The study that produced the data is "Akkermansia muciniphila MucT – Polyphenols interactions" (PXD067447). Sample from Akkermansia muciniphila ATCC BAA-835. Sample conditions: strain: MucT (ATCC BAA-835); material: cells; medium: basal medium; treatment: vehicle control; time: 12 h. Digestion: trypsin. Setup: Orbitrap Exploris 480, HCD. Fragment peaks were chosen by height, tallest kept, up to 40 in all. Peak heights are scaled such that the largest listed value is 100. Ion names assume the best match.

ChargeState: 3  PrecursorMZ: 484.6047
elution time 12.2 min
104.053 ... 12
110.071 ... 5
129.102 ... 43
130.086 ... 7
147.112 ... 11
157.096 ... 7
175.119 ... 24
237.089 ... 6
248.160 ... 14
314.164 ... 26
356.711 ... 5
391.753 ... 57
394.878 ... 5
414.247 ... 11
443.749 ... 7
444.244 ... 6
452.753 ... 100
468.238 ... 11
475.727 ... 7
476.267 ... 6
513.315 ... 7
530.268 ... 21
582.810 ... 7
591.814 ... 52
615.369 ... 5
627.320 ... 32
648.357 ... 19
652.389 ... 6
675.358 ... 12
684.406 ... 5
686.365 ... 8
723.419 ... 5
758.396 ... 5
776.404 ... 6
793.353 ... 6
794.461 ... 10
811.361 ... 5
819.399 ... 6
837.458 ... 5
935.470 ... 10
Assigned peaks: 147.112 y1 | 248.160 y2 | 591.814 y10 2+ | 394.878 y10 3+ | 648.357 y11 2+ | 157.096 b2 | 130.086 y1-NH3 | 582.810 y10-H2O 2+ | 129.102 a2 | 110.071 H immonium
Leading candidate: GVLPTRITHNDTK - probable
PTMs: none
Backbone bonds with an ion: 4 of 12
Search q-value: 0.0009
Organism: Akkermansia muciniphila
Order not fixed by the main ion series: G1-V2, P4-D11